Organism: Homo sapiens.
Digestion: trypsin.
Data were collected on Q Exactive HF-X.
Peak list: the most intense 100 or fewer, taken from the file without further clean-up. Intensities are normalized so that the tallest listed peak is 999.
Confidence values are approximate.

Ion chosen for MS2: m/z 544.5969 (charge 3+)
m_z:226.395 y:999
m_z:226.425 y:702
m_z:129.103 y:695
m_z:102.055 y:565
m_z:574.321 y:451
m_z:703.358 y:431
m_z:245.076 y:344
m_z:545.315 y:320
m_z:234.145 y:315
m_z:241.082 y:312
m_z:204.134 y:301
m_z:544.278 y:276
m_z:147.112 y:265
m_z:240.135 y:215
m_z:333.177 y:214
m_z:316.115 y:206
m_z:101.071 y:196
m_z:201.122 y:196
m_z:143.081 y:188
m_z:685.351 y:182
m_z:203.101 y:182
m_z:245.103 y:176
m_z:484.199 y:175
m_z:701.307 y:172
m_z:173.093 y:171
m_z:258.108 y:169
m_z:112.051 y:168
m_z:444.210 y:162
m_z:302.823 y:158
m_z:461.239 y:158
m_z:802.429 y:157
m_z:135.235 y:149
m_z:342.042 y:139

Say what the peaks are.
* 147.11 = y1+
* 204.13 = y2+
* 333.18 = y3+
* 461.24 = y4+
* 574.32 = y5+
* 703.36 = y6+
* 802.43 = y7+
* 701.31 = b6+
* 129.10 = y1-H2O+
* 444.21 = y4-NH3+
* 685.35 = y6-H2O+
* 240.14 = b2-H2O+
* 484.20 = b4-H2O+
* 102.06 = a1+
* 316.12 = internal EDA
* 101.07 = imm. Q

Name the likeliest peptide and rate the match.
#1 EKEDAQEVELQEGK, very high

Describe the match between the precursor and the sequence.
Calc. m/z 544.5968, error +0.2 ppm.

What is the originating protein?
A-kinase anchor protein 12 (AKAP12, Q02952), residues 1737 to 1750.